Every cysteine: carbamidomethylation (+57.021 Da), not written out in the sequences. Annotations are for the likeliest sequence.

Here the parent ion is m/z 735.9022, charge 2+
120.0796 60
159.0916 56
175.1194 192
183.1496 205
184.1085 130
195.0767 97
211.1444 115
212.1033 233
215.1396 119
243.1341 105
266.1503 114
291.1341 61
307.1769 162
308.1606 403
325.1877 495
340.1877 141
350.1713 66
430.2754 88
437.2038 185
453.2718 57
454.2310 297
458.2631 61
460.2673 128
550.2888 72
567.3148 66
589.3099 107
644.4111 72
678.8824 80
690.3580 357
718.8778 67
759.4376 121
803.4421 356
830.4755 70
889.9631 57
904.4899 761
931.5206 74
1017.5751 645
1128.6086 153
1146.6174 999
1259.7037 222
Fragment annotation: 175.12 = y1 +R, 460.27 = y3 +WV, 589.31 = y4 +E, 690.36 = y5 +T, 803.44 = y6 +L, 904.49 = y7 +T, 1017.58 = y8 +L, 1146.62 = y9 +E, 1259.70 = y10 +I, 678.88 = y11²⁺ +P, 212.10 = b2 +NP, 325.19 = b3 +I, 454.23 = b4 +E, 567.31 = b5 +L, 1128.61 = y9-H2O, 195.08 = b2-NH3, 307.18 = b3-H2O, 308.16 = b3-NH3, 437.20 = b4-NH3, 550.29 = b5-NH3, 184.11 = a2, 183.15 = PI-CO internal, 211.14 = PI internal, 215.14 = LT internal, 243.13 = IE internal, 340.19 = PIE internal, 453.27 = PIEL internal, 159.09 = imm. W
Proposed peptide: NPIELTLTEWVR, probability 0.99
Formula: C67H107N17O20
Calculated mass: 1469.7878 Da
Bond coverage: 10 of 11
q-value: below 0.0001
Source protein: Recombination-associated protein RdgC (rdgC, Q7N0G0)
Position in protein: 170-181
Organism: Photorhabdus laumondii

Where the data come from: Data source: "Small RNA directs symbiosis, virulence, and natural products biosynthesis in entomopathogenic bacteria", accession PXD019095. The origin of the sample is Photorhabdus laumondii. Cleavage enzyme: trypsin. Run on Q Exactive.